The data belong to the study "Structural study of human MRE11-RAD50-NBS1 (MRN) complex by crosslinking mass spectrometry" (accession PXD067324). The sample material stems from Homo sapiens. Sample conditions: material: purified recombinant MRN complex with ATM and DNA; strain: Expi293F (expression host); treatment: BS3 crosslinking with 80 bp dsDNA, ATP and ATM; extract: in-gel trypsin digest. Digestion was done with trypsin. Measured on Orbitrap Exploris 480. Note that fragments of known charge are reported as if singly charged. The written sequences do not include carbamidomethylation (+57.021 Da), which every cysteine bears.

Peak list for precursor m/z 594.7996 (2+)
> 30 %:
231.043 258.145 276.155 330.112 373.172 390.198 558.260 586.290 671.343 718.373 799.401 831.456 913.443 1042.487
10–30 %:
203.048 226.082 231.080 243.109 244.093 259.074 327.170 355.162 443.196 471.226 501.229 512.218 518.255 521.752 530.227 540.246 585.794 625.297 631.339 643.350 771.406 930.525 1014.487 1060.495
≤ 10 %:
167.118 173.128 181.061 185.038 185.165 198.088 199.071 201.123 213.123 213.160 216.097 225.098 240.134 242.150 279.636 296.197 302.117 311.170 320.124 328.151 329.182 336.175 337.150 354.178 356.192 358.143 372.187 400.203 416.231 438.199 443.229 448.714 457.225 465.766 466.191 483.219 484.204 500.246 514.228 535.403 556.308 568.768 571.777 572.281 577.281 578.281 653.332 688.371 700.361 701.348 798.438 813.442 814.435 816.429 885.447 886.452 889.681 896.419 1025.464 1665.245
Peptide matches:
- M[Oxidation]E[Dehydrated]VISLQNEK, high
Precursor error: -0.8 ppm | Share of listed intensity explained: 71% | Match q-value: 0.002 | Protein: DNA repair protein RAD50 (RAD50, Q92878) | Location: 502-511
Annotation: 276.155 (y2+), 390.198 (y3+), 518.255 (y4+), 631.339 (y5+), 718.373 (y6+), 831.456 (y7+), 416.231 (y7++), 930.525 (y8+), 465.766 (y8++), 259.074 (b2+), 358.143 (b3+), 471.226 (b4+), 558.260 (b5+), 671.343 (b6+), 799.401 (b7+), 913.443 (b8+), 1042.487 (b9+), 258.145 (y2-H2O+), 372.187 (y3-H2O+), 373.172 (y3-NH3+), 500.246 (y4-H2O+), 501.229 (y4-NH3+), 700.361 (y6-H2O+), 701.348 (y6-NH3+), 813.442 (y7-H2O+), 814.435 (y7-NH3+), 540.246 (b5-H2O+), 653.332 (b6-H2O+), 896.419 (b8-NH3+), 1025.464 (b9-NH3+), 231.080 (a2+), 443.229 (a4+), 643.350 (a6+), 771.406 (a7+), 885.447 (a8+), 1014.487 (a9+), 585.794 (precursor-H2O++), 586.290 (precursor-NH3++), 173.128 (int(IS-CO)), 185.165 (int(VI-CO)), 201.123 (int(IS)), 213.160 (int(VI)), 216.097 (int(NE-CO)), 226.082 (int(NE-H2O)), 242.150 (int(LQ)), 243.109 (int(QN)), 244.093 (int(NE)), 311.170 (int(SLQ-H2O)), 329.182 (int(SLQ)), 356.192 (int(LQN))